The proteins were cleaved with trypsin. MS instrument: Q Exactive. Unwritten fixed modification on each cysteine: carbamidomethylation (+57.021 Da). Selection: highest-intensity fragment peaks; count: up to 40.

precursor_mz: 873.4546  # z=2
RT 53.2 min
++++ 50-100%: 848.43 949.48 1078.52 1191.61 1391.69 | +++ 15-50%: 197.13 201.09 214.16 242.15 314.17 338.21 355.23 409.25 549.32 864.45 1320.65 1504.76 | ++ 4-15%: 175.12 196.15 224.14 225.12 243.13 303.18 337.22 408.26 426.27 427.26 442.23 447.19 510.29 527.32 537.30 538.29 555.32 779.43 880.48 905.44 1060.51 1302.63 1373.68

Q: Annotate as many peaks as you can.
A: 175.12 -> y1 +R, 303.18 -> y2 +Q, 549.32 -> y4 +FV, 848.43 -> y7 +PSD, 949.48 -> y8 +T, 1078.52 -> y9 +E, 1191.61 -> y10 +L, 1320.65 -> y11 +E, 1391.69 -> y12 +A, 1504.76 -> y13 +L, 242.15 -> b2 +QL, 355.23 -> b3 +L, 426.27 -> b4 +A, 555.32 -> b5 +E, 1060.51 -> y9-H2O, 1302.63 -> y11-H2O, 1373.68 -> y12-H2O, 224.14 -> b2-H2O, 225.12 -> b2-NH3, 337.22 -> b3-H2O, 338.21 -> b3-NH3, 408.26 -> b4-H2O, 409.25 -> b4-NH3, 537.30 -> b5-H2O, 538.29 -> b5-NH3, 779.43 -> b7-H2O, 880.48 -> b8-H2O, 214.16 -> a2, 527.32 -> a5, 864.45 -> precursor-H2O++, 201.09 -> AE internal, 243.13 -> EL internal, 314.17 -> LAE internal, 427.26 -> LLAE internal, 447.19 -> PSDF internal

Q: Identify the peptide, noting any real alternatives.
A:
1) QLLAELETPSDFVQR, 99%

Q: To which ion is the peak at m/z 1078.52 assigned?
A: m/z 1078.52 corresponds to y9, i.e. the last 9 residues (ETPSDFVQR), charge 1+.